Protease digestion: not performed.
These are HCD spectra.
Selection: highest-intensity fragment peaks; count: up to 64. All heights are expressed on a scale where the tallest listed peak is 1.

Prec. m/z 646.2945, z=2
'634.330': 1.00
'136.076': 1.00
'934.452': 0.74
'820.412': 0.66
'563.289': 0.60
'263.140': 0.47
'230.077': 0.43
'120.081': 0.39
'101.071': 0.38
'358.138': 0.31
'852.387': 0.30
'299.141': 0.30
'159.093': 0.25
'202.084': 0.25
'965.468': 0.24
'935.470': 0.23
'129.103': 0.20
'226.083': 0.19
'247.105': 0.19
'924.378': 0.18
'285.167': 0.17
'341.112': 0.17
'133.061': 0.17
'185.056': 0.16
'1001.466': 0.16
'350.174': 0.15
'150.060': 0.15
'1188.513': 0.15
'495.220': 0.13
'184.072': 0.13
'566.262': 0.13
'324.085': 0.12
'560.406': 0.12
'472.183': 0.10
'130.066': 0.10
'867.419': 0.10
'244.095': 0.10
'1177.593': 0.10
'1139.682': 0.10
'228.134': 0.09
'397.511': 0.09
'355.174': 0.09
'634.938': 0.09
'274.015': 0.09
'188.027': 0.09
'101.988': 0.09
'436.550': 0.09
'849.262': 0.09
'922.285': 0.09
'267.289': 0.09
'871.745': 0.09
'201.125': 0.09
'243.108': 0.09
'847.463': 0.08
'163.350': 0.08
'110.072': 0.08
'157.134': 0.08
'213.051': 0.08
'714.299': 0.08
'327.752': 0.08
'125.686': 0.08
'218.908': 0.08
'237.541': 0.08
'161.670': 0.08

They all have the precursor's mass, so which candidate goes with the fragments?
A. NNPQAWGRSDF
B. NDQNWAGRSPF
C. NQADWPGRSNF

Select B (NDQNWAGRSPF).

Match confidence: confident, 99%
Matched peaks: 101.071 = immonium Q; 120.081 = immonium F; 159.093 = immonium W; 202.084 = a2; 213.051 = b2-NH3; 230.077 = b2; 243.108 = int(QN); 244.095 = int(DQ); 263.140 = y2; 285.167 = int(AGR); 341.112 = b3-NH3; 350.174 = y3; 358.138 = b3; 472.183 = b4; 563.289 = y5; 634.330 = y6; 820.412 = y7; 934.452 = y8